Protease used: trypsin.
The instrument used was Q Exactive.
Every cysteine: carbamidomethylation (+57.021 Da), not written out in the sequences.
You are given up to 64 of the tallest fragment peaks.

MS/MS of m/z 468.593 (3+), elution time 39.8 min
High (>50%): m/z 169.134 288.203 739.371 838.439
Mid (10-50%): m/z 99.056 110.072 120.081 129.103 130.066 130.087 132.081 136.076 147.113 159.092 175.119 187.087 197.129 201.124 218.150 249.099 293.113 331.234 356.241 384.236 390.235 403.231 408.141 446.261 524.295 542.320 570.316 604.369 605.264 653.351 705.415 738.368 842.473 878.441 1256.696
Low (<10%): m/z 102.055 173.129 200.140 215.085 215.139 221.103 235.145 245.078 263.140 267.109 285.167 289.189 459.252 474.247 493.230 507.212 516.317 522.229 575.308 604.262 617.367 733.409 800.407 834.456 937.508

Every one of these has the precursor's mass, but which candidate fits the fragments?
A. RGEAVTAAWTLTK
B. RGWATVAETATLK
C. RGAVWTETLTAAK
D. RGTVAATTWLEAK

C, RGAVWTETLTAAK. Ion types: b and y; matched: 1 for A, 2 for B, 11 for C and 2 for D.

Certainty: 99%
Peaks accounted for: {"129.103": "y1-H2O", "147.113": "y1", "218.150": "y2", "130.087": "y1-NH3", "384.236": "b4", "159.092": "W immonium", "356.241": "a4", "570.316": "b5", "542.320": "a5", "390.235": "y4", "604.369": "y6", "653.351": "b6-H2O", "201.124": "y2-NH3", "99.056": "b2-NH3^2", "102.055": "E immonium", "200.140": "y2-H2O", "733.409": "y7", "289.189": "y3", "834.456": "y8", "800.407": "b7", "285.167": "b3"}